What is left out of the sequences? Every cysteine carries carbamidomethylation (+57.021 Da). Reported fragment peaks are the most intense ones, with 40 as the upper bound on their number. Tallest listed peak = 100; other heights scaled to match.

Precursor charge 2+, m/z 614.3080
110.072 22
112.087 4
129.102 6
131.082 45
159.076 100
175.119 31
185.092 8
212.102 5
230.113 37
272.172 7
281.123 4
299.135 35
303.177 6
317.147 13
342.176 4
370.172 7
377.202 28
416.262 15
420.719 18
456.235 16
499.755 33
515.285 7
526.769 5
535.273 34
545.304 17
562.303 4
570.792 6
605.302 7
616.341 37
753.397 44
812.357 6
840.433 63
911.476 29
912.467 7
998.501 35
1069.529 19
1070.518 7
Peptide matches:
1. SAASASHAELQR (almost certain)
PTMs: none
Molecular formula: C49H82N18O19
Calculated mass: 1226.6004 Da
Bond coverage: 11 of 11
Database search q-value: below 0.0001
Protein match: Polyketide/non-ribosomal peptide synthetase (MXAN_2798, Q1D8K8)
Measured neutral mass: 1226.601 Da
Order not fixed by the main ion series: none
Assignments: Imm-H = 110.072 | Imm-R-NH3 = 112.087 | a2+ = 131.082 | b2+ = 159.076 | y1+ = 175.119 | b3-H2O+ = 212.102 | b3+ = 230.113 | b4-H2O+ = 299.135 | y2+ = 303.177 | b4+ = 317.147 | b5-H2O+ = 370.172 | y6++ = 377.202 | y3+ = 416.262 | y7++ = 420.719 | y8++ = 456.235 | y9++ = 499.755 | y10++ = 535.273 | y4+ = 545.304 | y11++ = 570.792 | p-H2O++ = 605.302 | y5+ = 616.341 | y6+ = 753.397 | b9+ = 812.357 | y7+ = 840.433 | y8+ = 911.476 | y9+ = 998.501 | y10+ = 1069.529

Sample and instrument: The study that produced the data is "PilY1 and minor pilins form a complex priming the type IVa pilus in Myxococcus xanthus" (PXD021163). The sample was taken from Myxococcus xanthus DK 1622. Experimental condition: strain: DK1622 derivative. Digestion enzyme: trypsin. Note that the instrument was Q Exactive.